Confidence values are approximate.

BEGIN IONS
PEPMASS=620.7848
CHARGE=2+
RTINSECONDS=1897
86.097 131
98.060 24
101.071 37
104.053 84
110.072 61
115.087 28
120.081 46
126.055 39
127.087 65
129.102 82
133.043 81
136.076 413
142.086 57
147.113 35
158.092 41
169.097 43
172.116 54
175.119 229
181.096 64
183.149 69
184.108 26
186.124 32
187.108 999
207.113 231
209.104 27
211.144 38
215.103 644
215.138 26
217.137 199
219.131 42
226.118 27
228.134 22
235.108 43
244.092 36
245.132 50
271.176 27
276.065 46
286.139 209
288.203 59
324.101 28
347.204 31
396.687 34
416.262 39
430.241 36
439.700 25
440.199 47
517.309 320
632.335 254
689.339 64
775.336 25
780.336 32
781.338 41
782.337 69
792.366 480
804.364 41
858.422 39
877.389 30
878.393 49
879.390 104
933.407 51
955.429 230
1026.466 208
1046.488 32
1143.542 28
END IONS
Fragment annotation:
175.12 y1
288.20 y2
416.26 y3
517.31 y4
632.34 y5
792.37 y6
396.69 y6(2+)
955.43 y7
1026.47 y8
215.10 b2
286.14 b3
158.09 y1-NH3
271.18 y2-NH3
775.34 y6-NH3
187.11 a2
207.11 int AY-CO
235.11 int AY
276.07 int C[+57.0215]D
324.10 int YC[+57.0215]
86.10 immonium L/I
101.07 immonium Q
133.04 immonium C(cam)
136.08 immonium Y
Shortlist: {"DVAYC[+57.0215]DTQLR": "99%"}
Molecular formula: C51H81N15O19S | Precursor error: -0.3 ppm

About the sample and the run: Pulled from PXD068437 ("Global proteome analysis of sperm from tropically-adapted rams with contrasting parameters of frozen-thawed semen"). The biological material was derived from Ovis aries. Conditions of this sample: strain: hair sheep. Proteolysis was carried out with trypsin. The mass spectrometer was Q Exactive Plus.